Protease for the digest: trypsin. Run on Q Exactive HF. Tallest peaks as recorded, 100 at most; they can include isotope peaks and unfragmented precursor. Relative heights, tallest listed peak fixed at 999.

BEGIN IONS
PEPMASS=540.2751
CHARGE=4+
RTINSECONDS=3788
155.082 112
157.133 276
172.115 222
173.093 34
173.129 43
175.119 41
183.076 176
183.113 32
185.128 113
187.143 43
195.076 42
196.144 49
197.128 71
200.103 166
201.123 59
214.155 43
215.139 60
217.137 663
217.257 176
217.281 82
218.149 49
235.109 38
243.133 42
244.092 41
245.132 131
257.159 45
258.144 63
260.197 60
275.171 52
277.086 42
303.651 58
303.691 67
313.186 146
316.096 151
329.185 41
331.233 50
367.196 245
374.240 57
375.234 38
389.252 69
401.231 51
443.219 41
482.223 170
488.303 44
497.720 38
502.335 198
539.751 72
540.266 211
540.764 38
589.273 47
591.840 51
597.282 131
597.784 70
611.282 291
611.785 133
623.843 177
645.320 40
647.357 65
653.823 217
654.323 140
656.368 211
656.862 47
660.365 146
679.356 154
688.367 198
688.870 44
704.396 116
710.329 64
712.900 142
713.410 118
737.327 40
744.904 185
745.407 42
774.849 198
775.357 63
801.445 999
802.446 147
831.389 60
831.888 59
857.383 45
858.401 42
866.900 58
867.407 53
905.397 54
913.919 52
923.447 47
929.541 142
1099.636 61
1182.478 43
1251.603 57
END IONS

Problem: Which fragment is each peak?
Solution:
367.196	y3
482.223	y4
710.329	y12^2
774.849	y13^2
831.389	y14^2
866.900	y15^2
923.447	y16^2
185.128	b2
313.186	b3
858.401	y15-NH3^2
157.133	a2
775.357	y13^2 M+1
831.888	y14^2 M+1
867.407	y15^2 M+1

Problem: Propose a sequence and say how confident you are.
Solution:
* LAQLAIEELRHETGDN(deam)GYK, secure, 98%

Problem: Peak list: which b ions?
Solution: b2 and b3.

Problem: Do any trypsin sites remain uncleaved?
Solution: 1: after R10.

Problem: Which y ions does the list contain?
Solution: y3, y4, y12, y13, y14, y15 and y16.

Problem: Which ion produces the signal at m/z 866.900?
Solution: Peak at m/z 866.900, assigned y15^2: the last 15 residues (AIEELRHETGDNGYK), charge 2+.